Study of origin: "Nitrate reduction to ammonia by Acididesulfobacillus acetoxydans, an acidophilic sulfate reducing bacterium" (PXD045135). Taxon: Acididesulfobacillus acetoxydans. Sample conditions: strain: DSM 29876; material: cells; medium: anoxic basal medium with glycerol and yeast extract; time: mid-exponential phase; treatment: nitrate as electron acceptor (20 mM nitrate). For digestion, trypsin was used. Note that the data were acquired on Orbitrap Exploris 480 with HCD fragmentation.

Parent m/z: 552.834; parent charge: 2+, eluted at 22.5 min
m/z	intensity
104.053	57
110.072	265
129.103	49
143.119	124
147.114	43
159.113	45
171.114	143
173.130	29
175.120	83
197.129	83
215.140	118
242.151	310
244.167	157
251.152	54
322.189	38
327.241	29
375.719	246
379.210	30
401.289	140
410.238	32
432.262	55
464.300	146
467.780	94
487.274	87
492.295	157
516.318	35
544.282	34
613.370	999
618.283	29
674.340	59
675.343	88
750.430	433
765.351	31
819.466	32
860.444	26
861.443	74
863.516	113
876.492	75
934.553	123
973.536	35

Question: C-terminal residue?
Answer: Arginine, written R.

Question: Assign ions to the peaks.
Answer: 175.120: y1 | 401.289: y3 | 516.318: y4 | 613.370: y5 | 750.430: y6 | 375.719: y6++ | 863.516: y7 | 432.262: y7++ | 934.553: y8 | 467.780: y8++ | 171.114: b2 | 242.151: b3 | 492.295: b5 | 143.119: a2 | 464.300: a5 | 251.152: internal LH | 322.189: internal ALH | 110.072: imm. H

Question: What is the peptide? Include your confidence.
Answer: GLALHPDLLR
Assignment confidence: 99%
Also possible: none close

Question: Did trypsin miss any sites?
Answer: None.

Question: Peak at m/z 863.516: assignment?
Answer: Peak m/z 863.516 -> y7: the last 7 residues (LHPDLLR), charge 1+.

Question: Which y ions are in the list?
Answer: y1, y3, y4, y5, y6, y7 and y8.